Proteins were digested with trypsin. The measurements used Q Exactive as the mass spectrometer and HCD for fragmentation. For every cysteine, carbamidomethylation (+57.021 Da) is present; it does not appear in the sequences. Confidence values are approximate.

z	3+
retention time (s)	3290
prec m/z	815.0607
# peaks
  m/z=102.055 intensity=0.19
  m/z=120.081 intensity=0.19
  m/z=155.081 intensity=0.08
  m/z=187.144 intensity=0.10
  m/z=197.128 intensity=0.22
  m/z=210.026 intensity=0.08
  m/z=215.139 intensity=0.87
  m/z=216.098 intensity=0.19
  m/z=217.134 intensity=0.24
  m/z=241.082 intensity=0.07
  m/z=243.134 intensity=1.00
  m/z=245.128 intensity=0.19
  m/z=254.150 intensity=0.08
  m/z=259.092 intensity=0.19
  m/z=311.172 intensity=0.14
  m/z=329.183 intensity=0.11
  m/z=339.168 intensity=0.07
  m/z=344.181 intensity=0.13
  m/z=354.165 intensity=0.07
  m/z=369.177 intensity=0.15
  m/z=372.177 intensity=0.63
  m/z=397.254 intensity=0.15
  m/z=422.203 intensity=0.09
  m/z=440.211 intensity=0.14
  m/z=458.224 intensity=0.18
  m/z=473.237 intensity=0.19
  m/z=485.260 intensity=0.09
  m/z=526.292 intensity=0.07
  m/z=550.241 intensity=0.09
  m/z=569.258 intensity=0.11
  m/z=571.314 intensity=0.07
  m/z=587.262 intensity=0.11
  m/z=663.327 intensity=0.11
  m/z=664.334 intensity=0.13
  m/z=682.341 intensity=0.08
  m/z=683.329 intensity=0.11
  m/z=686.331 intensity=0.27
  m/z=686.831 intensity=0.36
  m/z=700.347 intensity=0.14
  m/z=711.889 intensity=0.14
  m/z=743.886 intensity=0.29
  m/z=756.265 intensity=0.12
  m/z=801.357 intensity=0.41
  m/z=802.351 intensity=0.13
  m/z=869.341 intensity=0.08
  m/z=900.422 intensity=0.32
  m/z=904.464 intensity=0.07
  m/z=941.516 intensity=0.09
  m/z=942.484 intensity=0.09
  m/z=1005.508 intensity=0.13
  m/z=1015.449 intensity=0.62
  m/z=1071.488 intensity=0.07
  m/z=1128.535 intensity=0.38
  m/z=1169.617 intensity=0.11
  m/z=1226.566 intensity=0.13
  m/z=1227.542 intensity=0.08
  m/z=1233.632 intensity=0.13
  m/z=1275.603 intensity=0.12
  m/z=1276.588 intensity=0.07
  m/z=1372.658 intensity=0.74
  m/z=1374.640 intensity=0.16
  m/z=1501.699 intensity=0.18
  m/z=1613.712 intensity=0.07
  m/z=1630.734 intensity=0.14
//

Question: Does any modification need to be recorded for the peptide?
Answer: No, none.

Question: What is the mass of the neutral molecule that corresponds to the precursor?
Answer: That works out to 2442.160 Da: (m/z − 1.00728) × 3.

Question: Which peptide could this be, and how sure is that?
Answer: LEEINTLEEPFLDVDCEHIK
Probability correct: 0.99

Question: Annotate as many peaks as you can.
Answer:
102.055 → immonium E
120.081 → immonium F
215.139 → a2
216.098 → NT internal
217.134 → PF-CO internal
241.082 → EE-H2O internal
243.134 → b2
245.128 → PF internal
259.092 → EE internal
311.172 → INT-H2O internal
329.183 → INT internal
344.181 → a3
354.165 → b3-H2O
372.177 → b3
397.254 → y3
458.224 → EINT internal
473.237 → PFLD internal
485.260 → b4
526.292 → y4
682.341 → b6-H2O
683.329 → b6-NH3
686.331 → y5
686.831 → y11^2+
700.347 → b6
801.357 → y6
900.422 → y7
942.484 → b8
1015.449 → y8
1128.535 → y9
1275.603 → y10
1372.658 → y11
1501.699 → y12
1613.712 → y13-NH3
1630.734 → y13